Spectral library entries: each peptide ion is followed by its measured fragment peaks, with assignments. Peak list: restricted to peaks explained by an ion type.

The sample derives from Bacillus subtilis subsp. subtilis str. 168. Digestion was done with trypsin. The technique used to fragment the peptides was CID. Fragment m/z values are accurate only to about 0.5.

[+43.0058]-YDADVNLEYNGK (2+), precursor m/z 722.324
393.20 , 12 = b3
481.25 , 43 = y4
508.17 , 32 = b4
607.23 , 27 = b5
608.19 , 12 = b5 13C
610.32 , 36 = y5
713.73 , 100 = prec-H2O^2+
820.40 , 13 = y7-NH3
834.35 , 40 = b7
835.41 , 11 = b7 13C
837.44 , 63 = y7
838.47 , 22 = y7 13C
936.42 , 21 = y8
1051.63 , 15 = y9
1126.43 , 13 = b9
1237.65 , 13 = y11
Confidence in the match: probable

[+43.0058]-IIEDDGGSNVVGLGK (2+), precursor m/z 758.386
374.18 , 59 = y4
399.29 , 7 = b3
473.27 , 42 = y5
623.90 , 12 = y13^2+
671.43 , 17 = y14-H2O^2+
680.30 , 46 = y14^2+
686.26 , 20 = b6 or y7
715.29 , 8 = a7
743.43 , 15 = b7
749.23 , 20 = prec-H2O^2+
773.46 , 10 = y8
830.41 , 18 = y9 or b8
887.62 , 18 = y10
944.47 , 10 = b9
1002.37 , 15 = y11
1043.44 , 55 = b10
1099.62 , 7 = y12-H2O
1117.64 , 22 = y12
1142.60 , 47 = b11
1246.71 , 16 = y13
1294.65 , 10 = b13-H2O
1312.59 , 100 = b13
1369.71 , 8 = b14
Confidence in the match: probable

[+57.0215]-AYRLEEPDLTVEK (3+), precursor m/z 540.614
264.14 , 6 = a2
345.78 , 16 = b5^2+
375.28 , 4 = y3
392.25 , 4 = y7-H2O^2+
401.29 , 100 = y7^2+
410.25 , 44 = b6^2+
448.28 , 3 = b3
458.96 , 5 = b7^2+
476.36 , 12 = y4
507.27 , 6 = b8-H2O^2+
516.38 , 6 = b8^2+
561.30 , 4 = b4
589.29 , 8 = y5
656.13 , 9 = y11-H2O^2+
663.83 , 6 = b11-H2O^2+
664.85 , 12 = y11^2+
690.40 , 14 = b5
704.42 , 12 = y6
746.39 , 10 = y12^2+
801.49 , 51 = y7
802.51 , 15 = y7 13C
819.42 , 49 = b6
820.53 , 12 = b6 13C
930.61 , 3 = y8
Confidence in the match: probable